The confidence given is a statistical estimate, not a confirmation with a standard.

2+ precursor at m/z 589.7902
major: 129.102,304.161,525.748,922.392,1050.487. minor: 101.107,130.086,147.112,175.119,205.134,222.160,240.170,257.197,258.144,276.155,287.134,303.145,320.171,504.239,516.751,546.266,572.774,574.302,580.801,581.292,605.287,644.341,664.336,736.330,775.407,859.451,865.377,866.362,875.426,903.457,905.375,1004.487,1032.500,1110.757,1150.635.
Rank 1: KKGEMTAEER
P(correct): 90%
Modified residues: none; Molecular formula: C47H83N15O18S; Mass error: -8.7 ppm; Share of listed intensity explained: 67%; Cleavages seen: 8 of 9; Neutral mass: 1177.566 Da; Order not shown by the fragments: A7-E8
Marked peaks: 922.39 -> y8, 1050.49 -> y9, 525.75 -> y9^2, 304.16 -> y2, 736.33 -> y6, 175.12 -> y1, 605.29 -> y5, 257.20 -> b2, 865.38 -> y7, 303.15 -> y5^2, 875.43 -> b8, 101.11 -> a1, 504.24 -> y4, 240.17 -> b2-NH3, 287.13 -> y2-NH3, 574.30 -> b5, 905.38 -> y8-NH3

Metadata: Organism of origin: Homo sapiens. Experimental condition: material: cell line; strain: PEO1. Peptides were generated by digestion with trypsin. MS/MS fragmentation: HCD.